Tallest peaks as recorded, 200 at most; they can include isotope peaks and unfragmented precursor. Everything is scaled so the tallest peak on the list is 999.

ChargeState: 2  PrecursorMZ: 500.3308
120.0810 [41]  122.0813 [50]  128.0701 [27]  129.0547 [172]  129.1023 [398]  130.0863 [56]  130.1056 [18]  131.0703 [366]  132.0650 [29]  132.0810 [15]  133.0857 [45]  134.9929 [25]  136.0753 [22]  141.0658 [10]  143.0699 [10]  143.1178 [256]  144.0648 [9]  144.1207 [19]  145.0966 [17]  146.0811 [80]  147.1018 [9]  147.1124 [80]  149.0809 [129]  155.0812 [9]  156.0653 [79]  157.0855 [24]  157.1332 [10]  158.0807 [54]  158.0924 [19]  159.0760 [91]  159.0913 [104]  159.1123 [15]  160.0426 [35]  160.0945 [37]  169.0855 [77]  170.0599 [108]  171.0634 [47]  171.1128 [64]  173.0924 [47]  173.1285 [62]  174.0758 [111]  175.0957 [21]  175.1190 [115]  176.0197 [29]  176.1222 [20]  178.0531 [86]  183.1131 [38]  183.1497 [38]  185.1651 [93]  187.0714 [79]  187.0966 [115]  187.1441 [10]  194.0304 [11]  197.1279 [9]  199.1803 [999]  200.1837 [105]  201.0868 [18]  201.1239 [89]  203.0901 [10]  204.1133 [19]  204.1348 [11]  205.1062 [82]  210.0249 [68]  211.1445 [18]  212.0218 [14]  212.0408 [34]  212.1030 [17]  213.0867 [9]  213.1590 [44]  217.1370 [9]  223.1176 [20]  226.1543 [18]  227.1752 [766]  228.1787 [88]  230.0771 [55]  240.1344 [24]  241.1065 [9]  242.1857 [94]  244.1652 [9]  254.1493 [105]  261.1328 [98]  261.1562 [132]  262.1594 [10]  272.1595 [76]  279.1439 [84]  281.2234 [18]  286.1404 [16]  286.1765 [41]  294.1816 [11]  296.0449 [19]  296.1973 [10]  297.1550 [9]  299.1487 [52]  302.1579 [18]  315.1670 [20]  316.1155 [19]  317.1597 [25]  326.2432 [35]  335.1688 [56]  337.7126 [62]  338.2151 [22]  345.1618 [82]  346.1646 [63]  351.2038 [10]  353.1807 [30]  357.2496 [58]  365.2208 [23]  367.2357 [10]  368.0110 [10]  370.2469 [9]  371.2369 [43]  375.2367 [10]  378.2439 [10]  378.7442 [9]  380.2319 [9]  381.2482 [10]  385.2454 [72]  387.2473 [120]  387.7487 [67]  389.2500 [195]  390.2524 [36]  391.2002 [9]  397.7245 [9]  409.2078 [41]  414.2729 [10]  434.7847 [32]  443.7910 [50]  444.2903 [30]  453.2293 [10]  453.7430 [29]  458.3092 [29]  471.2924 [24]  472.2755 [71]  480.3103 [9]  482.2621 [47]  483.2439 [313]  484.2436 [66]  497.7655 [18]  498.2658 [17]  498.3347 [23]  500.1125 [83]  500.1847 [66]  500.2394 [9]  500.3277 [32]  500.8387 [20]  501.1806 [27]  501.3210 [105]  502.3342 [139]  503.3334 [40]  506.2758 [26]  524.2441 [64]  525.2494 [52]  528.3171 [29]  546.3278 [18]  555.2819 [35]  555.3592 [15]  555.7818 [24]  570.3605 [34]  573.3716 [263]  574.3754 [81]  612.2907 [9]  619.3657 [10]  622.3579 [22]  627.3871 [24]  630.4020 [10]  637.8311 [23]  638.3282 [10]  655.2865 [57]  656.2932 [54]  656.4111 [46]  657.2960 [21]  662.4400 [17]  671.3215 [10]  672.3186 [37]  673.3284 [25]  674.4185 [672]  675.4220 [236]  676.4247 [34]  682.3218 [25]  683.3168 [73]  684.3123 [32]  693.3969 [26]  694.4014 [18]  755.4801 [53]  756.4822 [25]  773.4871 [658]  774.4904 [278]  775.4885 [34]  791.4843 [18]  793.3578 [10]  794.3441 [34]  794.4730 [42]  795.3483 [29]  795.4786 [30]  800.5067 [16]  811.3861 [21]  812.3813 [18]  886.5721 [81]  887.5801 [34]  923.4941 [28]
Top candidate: LLVTALKGGK (confidence 99%)
PTMs: none; Calculated mass: 998.6488 Da; Mass error: -1.8 ppm; Share of listed intensity explained: 53%; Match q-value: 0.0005; From protein: Leucine-rich repeat-containing protein 69 (Lrrc69, Q9D9Q0); Location: 5-14; Observed mass: 998.647 Da; Residues whose order the peaks leave open: none
Marked peaks: y1 (147.1124) | y2 (204.1348) | y3 (261.1562) | y4 (389.2500) | y5 (502.3342) | y6 (573.3716) | y7 (674.4185) | y7^2 (337.7126) | y8 (773.4871) | y8^2 (387.2473) | y9 (886.5721) | y9^2 (443.7910) | b2 (227.1752) | b3 (326.2432) | y1-H2O (129.1023) | y1-NH3 (130.0863) | y4-H2O (371.2369) | y7-H2O (656.4111) | y8-H2O (755.4801) | y8-H2O^2 (378.2439) | y9-H2O^2 (434.7847) | a2 (199.1803) | prec^2 (500.3277) | int TA-CO (145.0966) | int TA-H2O (155.0812) | int TA (173.0924) | int VT-CO (173.1285) | int VT-H2O (183.1131) | int LV-CO (185.1651) | int VT (201.1239) | int LV (213.1590) | int LK (242.1857) | int VTA-H2O (254.1493) | int VTA (272.1595) | int TAL (286.1765) | int ALKG (370.2469) | int LVTA (385.2454) | int TALK (414.2729) | y1-H2O 13C (130.1056) | a2 13C (200.1837) | b2 13C (228.1787) | y3 13C (262.1594) | y7^2 13C (338.2151) | y8-H2O^2 13C (378.7442) | y8^2 13C (387.7487) | y4 13C (390.2524) | y9^2 13C (444.2903) | y5 13C (503.3334) | y6 13C (574.3754) | y7 13C (675.4220) | y7 13C2 (676.4247) | y8-H2O 13C (756.4822) | y8 13C (774.4904) | y8 13C2 (775.4885) | y9 13C (887.5801)

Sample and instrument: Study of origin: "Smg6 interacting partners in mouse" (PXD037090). The biological source of the sample is Mus musculus. Sample details: material: testis lysate; treatment: immunoprecipitation with anti-SMG7. Digestion enzyme: trypsin. Which instrument and fragmentation? LTQ Orbitrap Elite and HCD.